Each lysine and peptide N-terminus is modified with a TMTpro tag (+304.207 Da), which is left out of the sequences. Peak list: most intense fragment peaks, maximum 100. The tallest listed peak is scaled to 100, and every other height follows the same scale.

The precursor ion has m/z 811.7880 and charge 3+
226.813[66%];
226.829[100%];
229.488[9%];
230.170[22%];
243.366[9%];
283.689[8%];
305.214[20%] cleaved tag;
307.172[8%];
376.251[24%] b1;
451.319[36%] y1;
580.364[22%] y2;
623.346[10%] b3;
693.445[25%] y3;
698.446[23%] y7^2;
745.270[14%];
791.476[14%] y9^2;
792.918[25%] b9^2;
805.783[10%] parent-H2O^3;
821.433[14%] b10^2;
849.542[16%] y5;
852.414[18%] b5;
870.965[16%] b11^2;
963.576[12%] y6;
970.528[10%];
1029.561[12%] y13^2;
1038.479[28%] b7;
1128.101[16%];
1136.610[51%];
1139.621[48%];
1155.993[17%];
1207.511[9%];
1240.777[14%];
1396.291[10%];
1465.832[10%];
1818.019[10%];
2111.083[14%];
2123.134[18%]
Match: AGW[Trp->Kynurenin]NDADKNGVLEK (90%)
Modifications: oxidation to kynurenine on W3
Monoisotopic mass: 2432.3481 Da
Precursor error: -2.4 ppm
Backbone bonds with an ion: 10 of 13
Source protein: ABC-type Dipeptide transport protein, periplasmic (dppA, Q6MQU9)
Residues: 359-372
Stretches of unproven order: G2-W3, N4-D5, A6-D7

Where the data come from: The proteins were cleaved with trypsin. Spectrometer: Orbitrap Fusion Lumos.